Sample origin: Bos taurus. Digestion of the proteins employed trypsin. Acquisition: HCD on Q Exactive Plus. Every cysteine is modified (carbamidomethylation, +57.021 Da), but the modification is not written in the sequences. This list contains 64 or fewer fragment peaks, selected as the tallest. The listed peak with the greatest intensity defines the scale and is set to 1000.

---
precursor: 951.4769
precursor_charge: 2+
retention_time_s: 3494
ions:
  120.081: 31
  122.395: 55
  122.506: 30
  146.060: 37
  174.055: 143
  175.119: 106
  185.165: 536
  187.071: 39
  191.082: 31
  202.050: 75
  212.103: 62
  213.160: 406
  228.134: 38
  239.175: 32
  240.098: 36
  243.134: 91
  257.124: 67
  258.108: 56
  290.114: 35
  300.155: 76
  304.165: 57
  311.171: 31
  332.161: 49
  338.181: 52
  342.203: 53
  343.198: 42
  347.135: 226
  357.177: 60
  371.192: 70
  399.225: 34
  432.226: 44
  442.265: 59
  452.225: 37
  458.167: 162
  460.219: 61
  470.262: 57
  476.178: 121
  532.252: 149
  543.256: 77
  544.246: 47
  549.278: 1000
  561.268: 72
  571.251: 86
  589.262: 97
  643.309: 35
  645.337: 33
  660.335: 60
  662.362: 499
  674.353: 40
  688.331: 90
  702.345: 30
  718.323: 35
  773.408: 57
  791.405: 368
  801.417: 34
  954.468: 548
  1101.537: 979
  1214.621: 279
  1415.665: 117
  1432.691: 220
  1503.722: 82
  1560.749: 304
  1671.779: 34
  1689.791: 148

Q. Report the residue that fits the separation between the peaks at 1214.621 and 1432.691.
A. With a residue mass of 218.069, tryptophan (W) with dioxidation matches the gap of 218.070.

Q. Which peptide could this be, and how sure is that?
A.
1. VLEGAW[Dioxidation]IFYELPNYR	90%

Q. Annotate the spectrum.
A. 175.119 -> y1, 338.181 -> y2, 452.225 -> y3, 549.278 -> y4, 662.362 -> y5, 791.405 -> y6, 954.468 -> y7, 1101.537 -> y8, 1214.621 -> y9, 1432.691 -> y10, 1503.722 -> y11, 1560.749 -> y12, 1689.791 -> y13, 213.160 -> b2, 342.203 -> b3, 399.225 -> b4, 470.262 -> b5, 688.331 -> b6, 801.417 -> b7, 532.252 -> y4-NH3, 645.337 -> y5-NH3, 1415.665 -> y10-NH3, 1671.779 -> y13-H2O, 185.165 -> a2, 442.265 -> a5, 660.335 -> a6, 187.071 -> internal EG, 212.103 -> internal PN, 240.098 -> internal EGA-H2O, 243.134 -> internal LE, 258.108 -> internal EGA, 290.114 -> internal AW[Dioxidation], 300.155 -> internal LEG, 304.165 -> internal W[Dioxidation]I-CO, 332.161 -> internal W[Dioxidation]I, 347.135 -> internal GAW[Dioxidation], 371.192 -> internal LEGA, 460.219 -> internal GAW[Dioxidation]I, 476.178 -> internal EGAW[Dioxidation], 120.081 -> imm(F)

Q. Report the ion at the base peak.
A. That peak, m/z 549.278, is y4: the last 4 residues (PNYR), charge 1+.